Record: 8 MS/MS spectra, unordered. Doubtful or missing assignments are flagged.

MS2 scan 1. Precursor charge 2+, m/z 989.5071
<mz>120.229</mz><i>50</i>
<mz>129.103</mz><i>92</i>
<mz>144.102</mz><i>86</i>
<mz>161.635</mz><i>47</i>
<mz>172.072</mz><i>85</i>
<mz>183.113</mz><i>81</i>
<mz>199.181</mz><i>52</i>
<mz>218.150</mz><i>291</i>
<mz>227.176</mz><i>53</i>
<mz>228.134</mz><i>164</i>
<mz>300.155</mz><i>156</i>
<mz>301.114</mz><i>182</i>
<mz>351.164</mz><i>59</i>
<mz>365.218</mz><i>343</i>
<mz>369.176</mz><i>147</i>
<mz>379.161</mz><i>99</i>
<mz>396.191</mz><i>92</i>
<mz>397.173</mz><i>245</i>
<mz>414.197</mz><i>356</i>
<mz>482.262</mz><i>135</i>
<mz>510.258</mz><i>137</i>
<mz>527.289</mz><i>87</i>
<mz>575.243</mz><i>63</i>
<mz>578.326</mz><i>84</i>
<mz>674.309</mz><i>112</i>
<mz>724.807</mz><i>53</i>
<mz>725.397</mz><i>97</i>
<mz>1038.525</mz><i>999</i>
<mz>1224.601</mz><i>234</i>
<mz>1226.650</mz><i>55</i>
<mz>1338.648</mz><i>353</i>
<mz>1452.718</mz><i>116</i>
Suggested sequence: unidentified

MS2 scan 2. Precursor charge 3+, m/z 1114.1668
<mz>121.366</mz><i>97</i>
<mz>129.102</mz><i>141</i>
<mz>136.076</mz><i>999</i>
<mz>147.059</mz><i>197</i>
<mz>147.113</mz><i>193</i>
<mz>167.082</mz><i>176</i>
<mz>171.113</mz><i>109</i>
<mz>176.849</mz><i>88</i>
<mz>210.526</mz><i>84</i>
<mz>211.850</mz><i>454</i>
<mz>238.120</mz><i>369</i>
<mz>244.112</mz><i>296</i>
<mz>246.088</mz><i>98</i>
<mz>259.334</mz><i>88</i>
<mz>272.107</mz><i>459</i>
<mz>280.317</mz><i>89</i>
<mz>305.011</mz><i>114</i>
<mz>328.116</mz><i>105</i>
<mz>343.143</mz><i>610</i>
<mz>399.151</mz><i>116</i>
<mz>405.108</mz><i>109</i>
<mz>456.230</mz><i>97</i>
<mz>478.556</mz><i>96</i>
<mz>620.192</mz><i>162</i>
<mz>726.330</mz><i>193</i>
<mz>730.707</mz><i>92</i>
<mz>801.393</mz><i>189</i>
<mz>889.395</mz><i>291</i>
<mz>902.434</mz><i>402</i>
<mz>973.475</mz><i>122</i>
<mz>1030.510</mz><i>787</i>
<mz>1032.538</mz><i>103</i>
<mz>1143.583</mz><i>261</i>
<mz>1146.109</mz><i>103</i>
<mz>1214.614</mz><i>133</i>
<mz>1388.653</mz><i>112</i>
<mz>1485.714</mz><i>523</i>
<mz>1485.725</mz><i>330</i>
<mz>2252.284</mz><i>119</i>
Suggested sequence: AVDPDDIYSQDC[+71.0371]DIYAPC[+71.0371]ALGATIN[-17.0265]DDTIK
P(correct): 0.35
Alternatives: another sequence or form 0.65
Assignments:
y1-H2O 129.102
Y immonium 136.076
y1 147.113
b2 171.113
internal-PC[+71.0371]-CO 244.112
internal-C[+71.0371]A 246.088
internal-PC[+71.0371] 272.107
internal-APC[+71.0371] 343.143
internal-DC[+71.0371]D 405.108
internal-PC[+71.0371]AL 456.230
b7 726.330
y7 801.393
b8 889.395
y8 902.434
y9 973.475
y10 1030.510
y11 1143.583
y12 1214.614
y13 1388.653
y14 1485.725

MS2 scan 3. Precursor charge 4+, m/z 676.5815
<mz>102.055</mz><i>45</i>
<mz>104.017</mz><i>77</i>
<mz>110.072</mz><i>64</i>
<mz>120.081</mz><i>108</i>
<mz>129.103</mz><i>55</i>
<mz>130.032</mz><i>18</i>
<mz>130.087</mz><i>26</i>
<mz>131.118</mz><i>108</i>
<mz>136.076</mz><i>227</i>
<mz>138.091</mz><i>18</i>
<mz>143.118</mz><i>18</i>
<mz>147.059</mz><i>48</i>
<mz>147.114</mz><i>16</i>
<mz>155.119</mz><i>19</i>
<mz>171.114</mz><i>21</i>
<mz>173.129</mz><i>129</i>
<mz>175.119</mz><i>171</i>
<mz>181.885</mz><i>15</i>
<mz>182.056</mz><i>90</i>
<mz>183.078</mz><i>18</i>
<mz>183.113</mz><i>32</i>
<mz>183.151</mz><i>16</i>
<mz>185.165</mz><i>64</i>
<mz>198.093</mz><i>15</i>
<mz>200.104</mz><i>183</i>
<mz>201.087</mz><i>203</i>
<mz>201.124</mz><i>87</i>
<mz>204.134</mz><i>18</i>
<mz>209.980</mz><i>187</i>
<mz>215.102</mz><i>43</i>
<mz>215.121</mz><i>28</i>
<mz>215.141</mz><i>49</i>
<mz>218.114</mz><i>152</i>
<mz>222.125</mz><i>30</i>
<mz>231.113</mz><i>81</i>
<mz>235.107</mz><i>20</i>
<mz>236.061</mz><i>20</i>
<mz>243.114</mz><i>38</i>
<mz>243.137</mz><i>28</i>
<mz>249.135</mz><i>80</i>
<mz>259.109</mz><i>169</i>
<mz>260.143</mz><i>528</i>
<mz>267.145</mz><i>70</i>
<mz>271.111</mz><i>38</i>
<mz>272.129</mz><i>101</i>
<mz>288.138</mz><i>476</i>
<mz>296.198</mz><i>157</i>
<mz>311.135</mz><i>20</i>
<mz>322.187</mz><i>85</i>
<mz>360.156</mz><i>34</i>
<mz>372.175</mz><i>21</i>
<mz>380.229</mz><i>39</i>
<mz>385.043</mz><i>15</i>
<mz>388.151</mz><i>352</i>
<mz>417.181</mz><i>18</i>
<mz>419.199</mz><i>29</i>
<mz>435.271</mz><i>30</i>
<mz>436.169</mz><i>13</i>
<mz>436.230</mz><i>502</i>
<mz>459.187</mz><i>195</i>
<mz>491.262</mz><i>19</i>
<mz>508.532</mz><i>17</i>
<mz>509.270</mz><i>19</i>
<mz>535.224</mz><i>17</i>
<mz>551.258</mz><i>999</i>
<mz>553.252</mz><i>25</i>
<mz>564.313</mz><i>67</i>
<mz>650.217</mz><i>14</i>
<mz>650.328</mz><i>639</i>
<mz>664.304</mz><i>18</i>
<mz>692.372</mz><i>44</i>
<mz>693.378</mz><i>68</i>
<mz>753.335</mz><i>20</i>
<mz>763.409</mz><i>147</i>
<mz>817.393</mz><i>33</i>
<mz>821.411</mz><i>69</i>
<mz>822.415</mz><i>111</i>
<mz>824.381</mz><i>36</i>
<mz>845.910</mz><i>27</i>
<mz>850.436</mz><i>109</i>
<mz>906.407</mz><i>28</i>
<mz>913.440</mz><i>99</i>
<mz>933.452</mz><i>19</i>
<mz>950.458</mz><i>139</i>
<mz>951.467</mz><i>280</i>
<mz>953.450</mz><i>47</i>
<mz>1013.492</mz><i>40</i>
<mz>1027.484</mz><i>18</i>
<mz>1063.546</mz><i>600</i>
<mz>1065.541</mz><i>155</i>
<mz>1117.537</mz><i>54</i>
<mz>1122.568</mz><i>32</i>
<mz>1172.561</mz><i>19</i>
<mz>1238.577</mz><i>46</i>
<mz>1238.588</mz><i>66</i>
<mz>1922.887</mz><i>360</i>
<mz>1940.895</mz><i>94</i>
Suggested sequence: LH(ox)LEEDAGKLTHTGDGYSLVDFNR
P(correct): 0.70
Alternatives: another sequence or form 0.30
Assignments:
E immonium 102.055
H immonium 110.072
F immonium 120.081
Y immonium 136.076
y1 175.119
b2-H2O 249.135
b2 267.145
internal-LEE 372.175
b3 380.229
y3-NH3 419.199
y3 436.230
b4-H2O 491.262
b4 509.270
y4 551.258
y5 650.328
b6 753.335
y6 763.409
b15(2+) 817.393
b7 824.381
b16(2+) 845.910
y7 850.436
y8 1013.492
b19(2+) 1027.484
b10 1122.568
b18-H2O 1922.887
b18 1940.895

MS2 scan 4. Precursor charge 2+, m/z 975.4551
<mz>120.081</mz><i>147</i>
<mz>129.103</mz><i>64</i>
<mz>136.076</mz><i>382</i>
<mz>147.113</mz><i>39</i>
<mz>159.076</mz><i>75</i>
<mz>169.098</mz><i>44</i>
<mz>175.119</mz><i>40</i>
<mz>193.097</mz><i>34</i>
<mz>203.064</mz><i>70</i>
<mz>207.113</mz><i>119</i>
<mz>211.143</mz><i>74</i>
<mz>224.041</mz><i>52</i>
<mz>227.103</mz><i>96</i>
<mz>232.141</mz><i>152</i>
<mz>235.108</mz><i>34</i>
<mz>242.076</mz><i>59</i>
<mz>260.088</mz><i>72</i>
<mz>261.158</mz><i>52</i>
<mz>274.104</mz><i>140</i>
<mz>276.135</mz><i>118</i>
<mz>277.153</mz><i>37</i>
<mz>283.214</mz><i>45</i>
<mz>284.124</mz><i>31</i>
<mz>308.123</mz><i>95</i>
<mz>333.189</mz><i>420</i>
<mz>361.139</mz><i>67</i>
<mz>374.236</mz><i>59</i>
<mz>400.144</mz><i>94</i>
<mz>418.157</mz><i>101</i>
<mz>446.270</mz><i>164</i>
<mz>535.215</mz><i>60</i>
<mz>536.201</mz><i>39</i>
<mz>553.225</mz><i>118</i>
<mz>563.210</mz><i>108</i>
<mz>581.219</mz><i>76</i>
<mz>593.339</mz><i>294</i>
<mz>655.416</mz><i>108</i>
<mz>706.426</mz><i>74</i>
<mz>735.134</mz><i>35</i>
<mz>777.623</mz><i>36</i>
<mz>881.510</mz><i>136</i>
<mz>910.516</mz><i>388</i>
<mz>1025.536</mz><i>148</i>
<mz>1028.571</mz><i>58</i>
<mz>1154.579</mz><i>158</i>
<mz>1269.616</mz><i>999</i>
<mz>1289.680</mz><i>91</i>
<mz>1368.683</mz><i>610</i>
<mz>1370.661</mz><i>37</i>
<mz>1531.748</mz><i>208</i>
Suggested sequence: TGDSGYVDEDGFIFITGR picked at isotope +1
P(correct): 0.99
Theoretical neutral mass: 1947.8850 Da; Share of listed intensity explained: 79%; Backbone bonds with an ion: 15 of 17; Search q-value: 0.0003
Assignments:
F immonium 120.081
Y immonium 136.076
b2 159.076
y1 175.119
internal-DS 203.064
y2 232.141
internal-GDS-H2O 242.076
internal-GDS 260.088
internal-FI 261.158
b3 274.104
internal-SGY 308.123
y3 333.189
b4 361.139
b5-H2O 400.144
b5 418.157
y4 446.270
a6 553.225
b6-H2O 563.210
b6 581.219
y5 593.339
y6 706.426
y8 910.516
y9 1025.536
y10 1154.579
y11 1269.616
y12 1368.683
y13 1531.748

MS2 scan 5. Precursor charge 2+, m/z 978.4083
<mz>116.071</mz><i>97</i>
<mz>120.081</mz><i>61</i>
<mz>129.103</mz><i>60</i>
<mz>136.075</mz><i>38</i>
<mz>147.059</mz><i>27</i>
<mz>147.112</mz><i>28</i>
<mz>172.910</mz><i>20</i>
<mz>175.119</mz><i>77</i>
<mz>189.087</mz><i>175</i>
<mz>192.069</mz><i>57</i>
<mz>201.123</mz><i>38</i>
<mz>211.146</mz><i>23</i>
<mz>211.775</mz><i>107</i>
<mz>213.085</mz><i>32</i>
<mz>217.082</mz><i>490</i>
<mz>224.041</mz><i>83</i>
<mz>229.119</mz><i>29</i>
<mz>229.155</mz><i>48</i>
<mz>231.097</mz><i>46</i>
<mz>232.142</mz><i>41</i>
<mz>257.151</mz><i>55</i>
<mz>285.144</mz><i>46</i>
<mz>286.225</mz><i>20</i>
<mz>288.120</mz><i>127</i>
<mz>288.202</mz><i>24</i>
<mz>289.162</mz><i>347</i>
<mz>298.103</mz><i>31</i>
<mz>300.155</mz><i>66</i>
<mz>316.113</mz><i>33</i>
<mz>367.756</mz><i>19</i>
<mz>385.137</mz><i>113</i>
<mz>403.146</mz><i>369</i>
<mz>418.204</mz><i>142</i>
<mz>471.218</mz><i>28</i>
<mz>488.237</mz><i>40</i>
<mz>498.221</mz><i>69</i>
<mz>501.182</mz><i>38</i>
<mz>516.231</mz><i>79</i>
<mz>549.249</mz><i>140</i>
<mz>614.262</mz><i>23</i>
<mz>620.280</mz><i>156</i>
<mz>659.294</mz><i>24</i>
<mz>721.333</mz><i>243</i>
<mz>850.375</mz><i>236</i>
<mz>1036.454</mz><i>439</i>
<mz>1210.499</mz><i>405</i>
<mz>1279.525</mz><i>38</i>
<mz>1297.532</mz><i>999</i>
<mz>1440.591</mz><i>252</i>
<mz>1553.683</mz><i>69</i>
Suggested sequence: SEADLE[+14.0157]SC[+71.0371]WETAMEGGR
P(correct): 0.40
Alternatives: another sequence or form 0.60
Assignments:
y1 175.119
a2 189.087
internal-DL-CO 201.123
internal-E[+14.0157]S-H2O 213.085
b2 217.082
internal-DL 229.119
internal-LE[+14.0157]-CO 229.155
internal-E[+14.0157]S 231.097
y2 232.142
internal-LE[+14.0157] 257.151
b3 288.120
y3 289.162
internal-EAD-H2O 298.103
internal-ADL 300.155
internal-EAD 316.113
b4-H2O 385.137
b4 403.146
y4 418.204
a5 488.237
b5-H2O 498.221
b5 516.231
y5 549.249
y6 620.280
b6 659.294
y7 721.333
y8 850.375
y9 1036.454
y10 1210.499
y11-H2O 1279.525
y11 1297.532
y12 1440.591
y13 1553.683

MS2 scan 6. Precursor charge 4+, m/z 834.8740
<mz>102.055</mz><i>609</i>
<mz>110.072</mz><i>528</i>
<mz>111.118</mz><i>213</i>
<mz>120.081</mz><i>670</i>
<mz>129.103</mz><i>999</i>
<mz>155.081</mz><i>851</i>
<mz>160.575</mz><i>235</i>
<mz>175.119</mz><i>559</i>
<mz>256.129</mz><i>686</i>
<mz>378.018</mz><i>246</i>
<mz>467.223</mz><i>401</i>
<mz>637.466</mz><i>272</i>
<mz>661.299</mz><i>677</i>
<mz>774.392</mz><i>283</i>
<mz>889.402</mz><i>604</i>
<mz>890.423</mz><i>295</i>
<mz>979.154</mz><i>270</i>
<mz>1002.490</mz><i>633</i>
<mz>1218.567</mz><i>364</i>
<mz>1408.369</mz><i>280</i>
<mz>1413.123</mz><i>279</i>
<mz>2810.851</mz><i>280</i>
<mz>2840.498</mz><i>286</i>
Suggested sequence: PGTMSPYQHGEVFVTDDGAETDLDLGHYER
P(correct): 0.90
Theoretical neutral mass: 3335.4677 Da; Share of listed intensity explained: 65%; Backbone bonds with an ion: 9 of 29; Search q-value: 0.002
Assignments:
E immonium 102.055
H immonium 110.072
F immonium 120.081
b2 155.081
y1 175.119
b3 256.129
y3 467.223
y5 661.299
y6 774.392
y7 889.402
y8 1002.490
y10 1218.567

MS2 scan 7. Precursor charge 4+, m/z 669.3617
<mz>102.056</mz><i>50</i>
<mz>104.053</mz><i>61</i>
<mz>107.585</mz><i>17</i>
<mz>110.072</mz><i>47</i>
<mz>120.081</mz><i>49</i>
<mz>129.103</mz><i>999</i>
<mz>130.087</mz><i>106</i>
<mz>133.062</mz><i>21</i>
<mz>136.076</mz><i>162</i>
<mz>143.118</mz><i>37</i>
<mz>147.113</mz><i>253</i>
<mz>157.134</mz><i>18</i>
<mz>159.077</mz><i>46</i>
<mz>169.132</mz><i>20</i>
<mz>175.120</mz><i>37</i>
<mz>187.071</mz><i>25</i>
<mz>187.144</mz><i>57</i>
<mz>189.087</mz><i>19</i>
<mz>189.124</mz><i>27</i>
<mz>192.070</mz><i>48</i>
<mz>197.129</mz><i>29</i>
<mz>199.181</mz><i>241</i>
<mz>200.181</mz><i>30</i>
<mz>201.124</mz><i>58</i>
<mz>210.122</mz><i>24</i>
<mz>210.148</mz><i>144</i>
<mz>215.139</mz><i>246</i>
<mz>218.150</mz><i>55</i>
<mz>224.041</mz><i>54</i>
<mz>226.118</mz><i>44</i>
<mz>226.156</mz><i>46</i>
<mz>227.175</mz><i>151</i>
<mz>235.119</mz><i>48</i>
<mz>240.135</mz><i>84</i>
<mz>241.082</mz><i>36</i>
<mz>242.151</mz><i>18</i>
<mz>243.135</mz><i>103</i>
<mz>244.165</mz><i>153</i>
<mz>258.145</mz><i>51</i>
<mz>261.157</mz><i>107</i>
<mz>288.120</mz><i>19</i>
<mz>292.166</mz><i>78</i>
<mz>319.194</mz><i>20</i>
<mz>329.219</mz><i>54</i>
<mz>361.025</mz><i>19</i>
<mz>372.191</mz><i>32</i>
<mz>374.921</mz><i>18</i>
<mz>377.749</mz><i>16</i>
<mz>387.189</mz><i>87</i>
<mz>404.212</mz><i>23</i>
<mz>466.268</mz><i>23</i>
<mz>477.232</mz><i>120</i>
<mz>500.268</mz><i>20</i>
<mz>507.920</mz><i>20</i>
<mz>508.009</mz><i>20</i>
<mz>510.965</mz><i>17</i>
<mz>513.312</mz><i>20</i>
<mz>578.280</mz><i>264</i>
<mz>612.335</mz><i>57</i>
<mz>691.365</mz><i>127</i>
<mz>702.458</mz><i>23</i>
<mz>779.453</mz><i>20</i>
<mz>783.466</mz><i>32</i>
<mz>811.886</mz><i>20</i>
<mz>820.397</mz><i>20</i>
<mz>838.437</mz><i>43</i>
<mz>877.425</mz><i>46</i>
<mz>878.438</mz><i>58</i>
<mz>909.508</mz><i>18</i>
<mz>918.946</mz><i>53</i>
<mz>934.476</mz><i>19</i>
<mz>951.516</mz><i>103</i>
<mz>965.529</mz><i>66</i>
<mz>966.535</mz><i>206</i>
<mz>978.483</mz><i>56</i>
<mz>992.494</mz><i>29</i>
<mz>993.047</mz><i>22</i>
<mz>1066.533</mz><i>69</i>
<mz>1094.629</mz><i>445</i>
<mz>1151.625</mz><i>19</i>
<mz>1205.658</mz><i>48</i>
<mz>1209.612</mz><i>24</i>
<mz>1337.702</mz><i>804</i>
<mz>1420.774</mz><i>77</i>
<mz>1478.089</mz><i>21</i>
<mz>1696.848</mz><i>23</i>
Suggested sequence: IILKKYKPHGVC[+71.0371]LMTGEITSENK picked at isotope +1
P(correct): 0.90
Assignments:
E immonium 102.056
M immonium 104.053
H immonium 110.072
y1-H2O 129.103
y1-NH3 130.087
Y immonium 136.076
y1 147.113
a2 199.181
b2 227.175
y2 261.157
internal-TGE 288.120
y3-H2O 372.191
y4 477.232
y5 578.280
y6 691.365
y7 820.397
y8 877.425
y9 978.483

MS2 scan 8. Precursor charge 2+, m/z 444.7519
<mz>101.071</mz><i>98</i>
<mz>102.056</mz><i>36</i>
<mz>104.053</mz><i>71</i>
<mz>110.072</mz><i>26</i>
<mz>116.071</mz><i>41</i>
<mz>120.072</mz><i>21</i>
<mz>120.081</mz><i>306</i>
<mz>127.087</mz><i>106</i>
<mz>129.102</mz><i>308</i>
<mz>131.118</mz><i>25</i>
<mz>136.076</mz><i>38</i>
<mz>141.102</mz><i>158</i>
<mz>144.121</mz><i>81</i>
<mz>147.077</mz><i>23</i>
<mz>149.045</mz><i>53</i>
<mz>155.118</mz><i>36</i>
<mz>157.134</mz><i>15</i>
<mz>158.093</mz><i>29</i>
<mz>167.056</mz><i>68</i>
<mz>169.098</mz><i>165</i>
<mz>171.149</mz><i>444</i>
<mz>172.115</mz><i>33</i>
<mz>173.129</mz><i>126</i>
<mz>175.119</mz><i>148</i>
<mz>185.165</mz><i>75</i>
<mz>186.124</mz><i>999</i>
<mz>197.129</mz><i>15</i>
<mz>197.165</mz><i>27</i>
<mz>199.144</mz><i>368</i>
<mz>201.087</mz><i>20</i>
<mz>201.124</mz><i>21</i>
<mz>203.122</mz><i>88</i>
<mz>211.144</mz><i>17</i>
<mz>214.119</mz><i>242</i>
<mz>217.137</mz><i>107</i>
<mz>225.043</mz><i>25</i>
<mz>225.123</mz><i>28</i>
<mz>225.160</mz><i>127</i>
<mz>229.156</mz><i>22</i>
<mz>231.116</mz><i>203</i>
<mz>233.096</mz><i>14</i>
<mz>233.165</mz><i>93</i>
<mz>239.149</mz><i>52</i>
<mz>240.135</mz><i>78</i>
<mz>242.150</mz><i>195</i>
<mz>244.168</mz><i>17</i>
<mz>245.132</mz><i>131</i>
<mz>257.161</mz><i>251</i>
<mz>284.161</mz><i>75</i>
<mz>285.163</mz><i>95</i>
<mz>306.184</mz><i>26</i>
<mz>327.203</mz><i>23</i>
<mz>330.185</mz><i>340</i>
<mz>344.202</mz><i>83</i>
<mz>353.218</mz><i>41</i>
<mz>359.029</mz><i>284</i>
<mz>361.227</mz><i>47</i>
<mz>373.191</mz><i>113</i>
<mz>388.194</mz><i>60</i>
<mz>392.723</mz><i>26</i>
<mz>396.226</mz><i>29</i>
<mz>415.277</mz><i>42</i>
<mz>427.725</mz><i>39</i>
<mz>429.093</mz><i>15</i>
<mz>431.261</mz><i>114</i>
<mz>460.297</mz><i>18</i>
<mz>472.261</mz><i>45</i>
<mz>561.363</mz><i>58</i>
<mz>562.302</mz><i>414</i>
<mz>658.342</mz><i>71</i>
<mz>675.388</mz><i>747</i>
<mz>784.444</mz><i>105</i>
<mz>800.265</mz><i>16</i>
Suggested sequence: NVIME(me)IR
P(correct): 0.90
Theoretical neutral mass: 887.4899 Da; Share of listed intensity explained: 33%; Backbone bonds with an ion: 4 of 6; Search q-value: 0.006
Assignments:
M immonium 104.053
y1-NH3 158.093
y1 175.119
a2 186.124
b2 214.119
b3 327.203
internal-VIM 344.202
y3 431.261
y4 562.302
y5 675.388

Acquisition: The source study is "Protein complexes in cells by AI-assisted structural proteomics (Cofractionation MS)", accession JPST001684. Derived from Bacillus subtilis subsp. subtilis str. 168. The protease here was trypsin. For these measurements the instrument was Q Exactive.